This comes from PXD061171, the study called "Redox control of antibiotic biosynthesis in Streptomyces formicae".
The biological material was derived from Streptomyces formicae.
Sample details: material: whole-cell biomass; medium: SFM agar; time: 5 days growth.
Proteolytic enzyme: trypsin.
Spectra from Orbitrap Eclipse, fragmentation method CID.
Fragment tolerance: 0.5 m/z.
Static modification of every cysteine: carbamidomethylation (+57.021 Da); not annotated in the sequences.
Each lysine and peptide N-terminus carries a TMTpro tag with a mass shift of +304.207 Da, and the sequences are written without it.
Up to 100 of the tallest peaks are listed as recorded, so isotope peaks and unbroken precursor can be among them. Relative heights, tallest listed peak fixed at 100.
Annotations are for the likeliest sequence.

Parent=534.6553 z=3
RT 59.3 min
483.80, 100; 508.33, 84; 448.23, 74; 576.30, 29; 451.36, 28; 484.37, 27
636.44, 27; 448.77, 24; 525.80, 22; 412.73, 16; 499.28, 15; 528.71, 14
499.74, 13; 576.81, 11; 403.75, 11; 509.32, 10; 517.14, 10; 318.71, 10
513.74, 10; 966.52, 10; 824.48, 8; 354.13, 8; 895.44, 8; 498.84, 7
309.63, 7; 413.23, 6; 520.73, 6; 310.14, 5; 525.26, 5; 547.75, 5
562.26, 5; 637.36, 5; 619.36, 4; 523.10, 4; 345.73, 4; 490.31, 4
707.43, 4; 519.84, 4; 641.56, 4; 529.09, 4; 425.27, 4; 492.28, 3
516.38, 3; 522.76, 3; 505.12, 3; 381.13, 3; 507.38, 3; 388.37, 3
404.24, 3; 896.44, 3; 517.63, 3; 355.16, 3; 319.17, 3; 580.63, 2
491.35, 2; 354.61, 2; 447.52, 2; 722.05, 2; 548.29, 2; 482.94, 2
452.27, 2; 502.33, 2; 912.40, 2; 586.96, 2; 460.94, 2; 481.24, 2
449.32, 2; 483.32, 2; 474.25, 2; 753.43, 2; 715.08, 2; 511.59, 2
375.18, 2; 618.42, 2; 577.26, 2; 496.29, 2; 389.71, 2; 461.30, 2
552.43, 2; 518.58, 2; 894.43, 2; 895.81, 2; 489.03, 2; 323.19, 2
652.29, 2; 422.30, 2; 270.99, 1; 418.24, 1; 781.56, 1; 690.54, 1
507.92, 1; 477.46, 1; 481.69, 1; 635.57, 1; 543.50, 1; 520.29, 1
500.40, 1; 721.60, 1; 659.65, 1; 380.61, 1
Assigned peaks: 451.36 = y1 +K, 508.33 = y2 +G, 636.44 = y3 +Q, 318.71 = y3++, 707.43 = y4 +A, 354.13 = y4++, 425.27 = y6++ +AA, 824.48 = b5, 412.73 = b5++, 895.44 = b6 +A, 448.23 = b6++, 966.52 = b7 +A, 483.80 = b7++, 576.30 = b9++ +QG, 490.31 = y2-H2O, 619.36 = y3-NH3, 403.75 = b5-H2O++, 528.71 = precursor-H2O+++, 452.27 = y1 13C, 509.32 = y2 13C, 637.36 = y3 13C
Candidate: IYATAAAQGK (confidence 99%)
Chemical formula: C60[13C]14H122N14[15N]4O20 | Theoretical neutral mass: 1600.9434 Da | Mass error: +0.4 ppm | Explained intensity: 59% | Bond coverage: 6 of 9 | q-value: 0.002 | Taxon: Streptomyces formicae | Neutral mass: 1600.944 Da | Termini: one end was not made by the enzyme | Residues whose order the peaks leave open: I1-T4